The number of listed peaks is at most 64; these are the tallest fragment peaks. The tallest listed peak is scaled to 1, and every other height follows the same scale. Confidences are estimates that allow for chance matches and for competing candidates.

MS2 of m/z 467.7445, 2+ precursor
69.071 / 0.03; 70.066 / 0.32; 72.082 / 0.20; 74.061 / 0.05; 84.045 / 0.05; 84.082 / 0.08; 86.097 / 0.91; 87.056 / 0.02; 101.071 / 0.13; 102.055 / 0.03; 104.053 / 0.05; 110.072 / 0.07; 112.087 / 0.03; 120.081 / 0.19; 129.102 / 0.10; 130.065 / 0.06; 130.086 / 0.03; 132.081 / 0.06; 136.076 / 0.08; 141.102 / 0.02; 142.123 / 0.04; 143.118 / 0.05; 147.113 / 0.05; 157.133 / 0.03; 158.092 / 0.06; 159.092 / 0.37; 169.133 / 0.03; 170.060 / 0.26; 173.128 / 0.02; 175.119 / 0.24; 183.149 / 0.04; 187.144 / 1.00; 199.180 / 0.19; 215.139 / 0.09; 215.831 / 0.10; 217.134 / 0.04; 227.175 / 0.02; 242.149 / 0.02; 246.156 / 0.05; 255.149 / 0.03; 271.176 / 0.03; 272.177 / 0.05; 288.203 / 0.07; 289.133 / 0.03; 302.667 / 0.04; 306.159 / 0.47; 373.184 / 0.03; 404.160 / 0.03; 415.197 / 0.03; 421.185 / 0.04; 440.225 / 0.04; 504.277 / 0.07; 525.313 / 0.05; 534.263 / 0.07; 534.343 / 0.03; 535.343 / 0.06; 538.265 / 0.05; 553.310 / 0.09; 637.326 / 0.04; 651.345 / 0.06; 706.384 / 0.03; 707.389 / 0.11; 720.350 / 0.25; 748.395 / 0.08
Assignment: TIWLDMR
Chance of being right: 99%
Mods: none | Theoretical neutral mass: 933.4742 Da | Bonds covered: 4 of 6 | Source protein: Transmembrane protein 62 (EmuJ_000742000, A0A068YC35) | Location: 136-142 | Measured neutral mass: 933.474 Da | Stretches of unproven order: T1-I2, W3-L4
Identified fragments:
74.061 a1
86.097 imm(L/I)
104.053 imm(M)
112.087 imm(R-NH3)
158.092 y1-NH3
159.092 imm(W)
175.119 y1
187.144 a2
215.139 b2
289.133 y2-NH3
306.159 y2
404.160 y3-NH3
415.197 internal WLD
421.185 y3
720.350 y5

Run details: The sample under study is from Echinococcus multilocularis. Sample details: material: metacestode vesicle tissue; method: nanoLC C18, Q Exactive, data-dependent label-free. Peptides were produced with trypsin as the protease. The technique used to fragment the peptides was HCD.